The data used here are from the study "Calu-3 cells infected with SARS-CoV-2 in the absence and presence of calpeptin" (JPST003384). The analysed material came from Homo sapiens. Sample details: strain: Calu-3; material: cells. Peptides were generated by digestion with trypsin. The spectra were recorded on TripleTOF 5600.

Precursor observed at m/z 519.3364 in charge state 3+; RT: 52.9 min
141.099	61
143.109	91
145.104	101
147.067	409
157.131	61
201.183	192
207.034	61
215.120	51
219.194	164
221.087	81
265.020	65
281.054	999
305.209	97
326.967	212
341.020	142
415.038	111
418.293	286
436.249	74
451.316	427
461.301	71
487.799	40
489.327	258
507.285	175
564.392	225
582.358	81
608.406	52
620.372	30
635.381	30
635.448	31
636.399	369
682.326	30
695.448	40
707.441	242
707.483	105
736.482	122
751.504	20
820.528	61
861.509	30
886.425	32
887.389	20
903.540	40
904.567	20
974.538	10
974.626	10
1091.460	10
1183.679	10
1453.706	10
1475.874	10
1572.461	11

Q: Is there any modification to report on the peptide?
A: Yes. To be listed: an iTRAQ 8-plex tag on the N-terminus and an iTRAQ 8-plex tag on K9.

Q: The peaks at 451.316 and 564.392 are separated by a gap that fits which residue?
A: The gap amounts to 113.076; the matching residue is leucine or isoleucine (L/I) at residue mass 113.084.

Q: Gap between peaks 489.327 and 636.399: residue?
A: That is a gap of 147.072, so it matches phenylalanine (F) (residue mass 147.068).

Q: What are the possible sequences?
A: (itraq8)-IAFAITAIK(itraq8)
ID confidence: 0.99

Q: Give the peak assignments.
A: y1 451.316, y2 564.392, y3 635.448, y4 736.482, b1 418.293, b2 489.327, b3 636.399, b4 707.441, b5 820.528, b6-H2O 903.540, a3 608.406, intact tag 305.209

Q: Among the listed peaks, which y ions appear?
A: y1, y2, y3 and y4.

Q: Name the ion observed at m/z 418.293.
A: The peak at m/z 418.293 is assigned to b1, which represents the first residue (I), charge 1+.